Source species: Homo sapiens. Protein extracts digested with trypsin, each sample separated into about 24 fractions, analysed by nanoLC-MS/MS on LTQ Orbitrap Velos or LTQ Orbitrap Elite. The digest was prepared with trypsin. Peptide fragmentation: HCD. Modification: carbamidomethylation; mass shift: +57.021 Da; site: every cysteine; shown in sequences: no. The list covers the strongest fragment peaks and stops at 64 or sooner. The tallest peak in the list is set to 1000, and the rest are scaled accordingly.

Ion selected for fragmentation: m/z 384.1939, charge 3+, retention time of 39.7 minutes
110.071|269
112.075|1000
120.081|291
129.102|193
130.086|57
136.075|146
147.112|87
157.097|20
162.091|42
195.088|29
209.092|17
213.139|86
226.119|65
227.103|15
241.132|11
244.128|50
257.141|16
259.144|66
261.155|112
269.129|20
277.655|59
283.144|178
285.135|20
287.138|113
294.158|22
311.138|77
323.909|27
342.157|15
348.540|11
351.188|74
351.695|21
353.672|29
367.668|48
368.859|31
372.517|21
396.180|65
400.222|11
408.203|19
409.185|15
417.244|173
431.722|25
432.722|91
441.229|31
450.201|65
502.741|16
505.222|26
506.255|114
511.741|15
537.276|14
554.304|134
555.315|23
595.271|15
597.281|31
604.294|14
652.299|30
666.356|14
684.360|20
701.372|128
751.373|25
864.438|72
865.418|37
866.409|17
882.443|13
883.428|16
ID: [Acetyl]-PFYFHGVNK
Match confidence: secure
Lower-ranked matches: none close
Modifications: acetylation on the N-terminus
Theoretical neutral mass: 1149.5607 Da
Share of listed intensity explained: 84%
Bond coverage: 8 of 8
Precursor neutral mass: 1149.560 Da
Peak labels:
110.071|269 (H immonium)
112.075|1000 (a1)
120.081|291 (F immonium)
129.102|193 (y1-18)
130.086|57 (y1-17)
136.075|146 (Y immonium)
147.112|87 (y1)
157.097|20 (internal GV)
162.091|42 (?)
195.088|29 (internal HG)
209.092|17 (?)
213.139|86 (?)
226.119|65 (?)
227.103|15 (?)
241.132|11 (?)
244.128|50 (y2-17)
257.141|16 (internal FH-28)
259.144|66 (a2)
261.155|112 (y2)
269.129|20 (b2-18)
277.655|59 (y5^2+)
283.144|178 (internal FY-28)
285.135|20 (internal FH)
287.138|113 (b2)
294.158|22 (internal HGV)
311.138|77 (internal FY)
323.909|27 (?)
342.157|15 (internal FHG)
348.540|11 (?)
351.188|74 (y6^2+)
351.695|21 (?)
353.672|29 (?)
367.668|48 (b5^2+)
368.859|31 (?)
372.517|21 (?)
396.180|65 (b6^2+)
400.222|11 (y4-17)
408.203|19 (?)
409.185|15 (?)
417.244|173 (y4)
431.722|25 (?)
432.722|91 (y7^2+)
441.229|31 (?)
450.201|65 (b3)
502.741|16 (?)
505.222|26 (internal YFHG)
506.255|114 (y8^2+)
511.741|15 (?)
537.276|14 (y5-17)
554.304|134 (y5)
555.315|23 (?)
595.271|15 (?)
597.281|31 (?)
604.294|14 (?)
652.299|30 (?)
666.356|14 (?)
684.360|20 (?)
701.372|128 (y6)
751.373|25 (?)
864.438|72 (y7)
865.418|37 (?)
866.409|17 (?)
882.443|13 (?)
883.428|16 (?)